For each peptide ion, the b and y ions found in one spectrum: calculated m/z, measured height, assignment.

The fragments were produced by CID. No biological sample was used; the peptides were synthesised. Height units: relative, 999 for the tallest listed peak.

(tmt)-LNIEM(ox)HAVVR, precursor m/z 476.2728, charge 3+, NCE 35
175.119 (166) <y1>
187.132 (19) <y3^2>
274.187 (92) <y2>
291.180 (314) <y5^2>
343.254 (37) <b1>
364.697 (999) <y6^2>
373.256 (462) <y3>
429.219 (166) <y7^2>
444.293 (999) <y4>
457.297 (389) <b2>
485.761 (130) <y8^2>
492.263 (481) <b6^2>
527.781 (518) <b7^2>
542.782 (92) <y9^2>
570.381 (462) <b3>
577.315 (351) <b8^2>
581.352 (611) <y5>
626.850 (166) <b9^2>
699.424 (833) <b4>
728.387 (166) <y6>
846.459 (204) <b5>

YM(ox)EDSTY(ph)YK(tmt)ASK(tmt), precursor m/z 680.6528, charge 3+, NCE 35
311.106 (210) <b2>
376.276 (330) <y1>
440.149 (110) <b3>
446.305 (250) <y4^2>
463.308 (210) <y2>
527.837 (490) <y5^2>
534.345 (320) <y3>
555.176 (240) <b4>
642.208 (260) <b5>
649.352 (849) <y6^2>
699.875 (280) <y7^2>
743.255 (999) <b6>
753.807 (220) <b9^2>
789.325 (130) <b10^2>
800.905 (719) <y9^2>
832.841 (60) <b11^2>
865.426 (839) <y10^2>
891.603 (40) <y4>
938.944 (40) <y11^2>
986.285 (70) <b7>
1149.348 (20) <b8>

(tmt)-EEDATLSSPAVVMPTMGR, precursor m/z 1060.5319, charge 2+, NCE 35
359.213 (90) <b1>
464.229 (10) <y4>
488.255 (160) <b2>
561.281 (300) <y5>
603.282 (999) <b3>
673.352 (10) <y13^2>
674.319 (230) <b4>
692.322 (290) <y6>
775.367 (350) <b5>
791.390 (240) <y7>
816.908 (20) <y16^2>
888.451 (330) <b6>
890.459 (100) <y8>
961.496 (40) <y9>
975.483 (260) <b7>
1062.515 (50) <b8>
1145.581 (360) <y11>
1159.568 (10) <b9>
1230.605 (120) <b10>
1232.613 (599) <y12>
1329.674 (190) <b11>
1345.697 (270) <y13>
1428.742 (230) <b12>
1446.744 (220) <y14>
1517.781 (669) <y15>
1559.782 (180) <b13>
1632.808 (120) <y16>
1761.851 (80) <y17>
1945.945 (40) <b17>

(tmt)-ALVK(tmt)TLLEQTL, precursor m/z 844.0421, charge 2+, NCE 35
301.207 (49) <b1>
414.291 (86) <b2>
486.336 (160) <b5^2>
513.360 (74) <b3>
542.878 (259) <b6^2>
587.866 (25) <y8^2>
599.420 (407) <b7^2>
663.942 (765) <b8^2>
693.942 (25) <y10^2>
716.419 (49) <y6>
727.971 (752) <b9^2>
778.495 (999) <b10^2>
817.467 (111) <y7>
870.618 (86) <b4>
971.665 (49) <b5>
1084.749 (99) <b6>
1174.724 (86) <y8>
1197.833 (111) <b7>
1273.793 (62) <y9>
1326.876 (99) <b8>
1386.877 (49) <y10>

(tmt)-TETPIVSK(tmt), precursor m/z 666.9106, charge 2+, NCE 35
331.218 (120) <b1>
376.276 (140) <y1>
460.260 (490) <b2>
463.308 (340) <y2>
561.308 (509) <b3>
562.376 (330) <y3>
675.460 (30) <y4>
771.445 (230) <b5>
772.513 (999) <y5>
870.513 (210) <b6>
873.561 (380) <y6>
957.545 (70) <b7>
1002.603 (170) <y7>

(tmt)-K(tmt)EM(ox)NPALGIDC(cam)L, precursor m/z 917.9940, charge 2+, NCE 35
573.323 (154) <b6^2>
577.265 (51) <y5>
587.428 (51) <b1>
629.865 (205) <b7^2>
658.376 (410) <b8^2>
690.349 (77) <y6>
714.918 (359) <b9^2>
716.471 (128) <b2>
772.431 (999) <b10^2>
852.447 (230) <b11^2>
858.439 (154) <y8>
863.506 (77) <b3>
977.549 (154) <b4>
1145.639 (102) <b6>
1258.723 (128) <b7>
1315.744 (26) <b8>
1428.828 (26) <b9>

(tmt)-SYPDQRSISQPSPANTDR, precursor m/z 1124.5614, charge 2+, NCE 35
317.202 (10) <b1>
480.266 (110) <b2>
577.318 (10) <b3>
673.326 (40) <y6>
692.345 (999) <b4>
696.359 (10) <b10^2>
714.863 (10) <y13^2>
760.358 (20) <y7>
778.892 (689) <y14^2>
788.402 (10) <b12^2>
820.404 (40) <b5>
836.928 (10) <b13^2>
857.411 (100) <y8>
872.447 (10) <b14^2>
884.932 (50) <y16^2>
929.468 (30) <b15^2>
966.464 (40) <y17^2>
976.505 (40) <b6>
979.992 (20) <b16^2>
985.470 (30) <y9>
1037.506 (779) <b17^2>
1063.537 (30) <b7>
1072.502 (200) <y10>
1176.621 (40) <b8>
1185.586 (40) <y11>
1263.653 (30) <b9>
1272.618 (80) <y12>
1391.712 (80) <b10>
1428.719 (10) <y13>
1556.778 (320) <y14>
1575.797 (30) <b12>
1857.929 (10) <b15>

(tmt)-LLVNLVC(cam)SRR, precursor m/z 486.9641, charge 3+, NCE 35
175.119 (232) <y1>
209.630 (36) <y3^2>
289.645 (71) <y4^2>
331.220 (36) <y2>
339.179 (125) <y5^2>
343.254 (107) <b1>
395.721 (107) <y6^2>
418.252 (161) <y3>
452.743 (54) <y7^2>
456.338 (714) <b2>
502.277 (54) <y8^2>
555.407 (339) <b3>
558.819 (143) <y9^2>
578.283 (375) <y4>
642.887 (999) <b9^2>
669.450 (945) <b4>
677.351 (89) <y5>
782.534 (482) <b5>
881.602 (89) <b6>

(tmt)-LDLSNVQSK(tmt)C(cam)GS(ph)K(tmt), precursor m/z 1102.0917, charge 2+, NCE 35
343.254 (50) <b1>
376.276 (460) <y1>
458.281 (999) <b2>
543.274 (60) <y2>
571.365 (200) <b3>
600.296 (80) <y3>
602.812 (20) <y6^2>
658.397 (160) <b4>
666.841 (20) <y7^2>
716.375 (10) <y8^2>
722.432 (60) <b9^2>
760.326 (100) <y4>
772.440 (400) <b5>
773.397 (130) <y9^2>
802.448 (120) <b10^2>
816.913 (190) <y10^2>
830.958 (190) <b11^2>
871.509 (450) <b6>
873.455 (559) <y11^2>
914.457 (569) <b12^2>
930.968 (250) <y12^2>
999.567 (939) <b7>
1086.599 (260) <b8>
1117.584 (40) <y5>
1204.616 (250) <y6>
1431.743 (110) <y8>
1443.857 (290) <b9>
1545.786 (100) <y9>
1603.888 (70) <b10>
1632.818 (100) <y10>
1660.909 (160) <b11>
1745.902 (370) <y11>
1860.929 (20) <y12>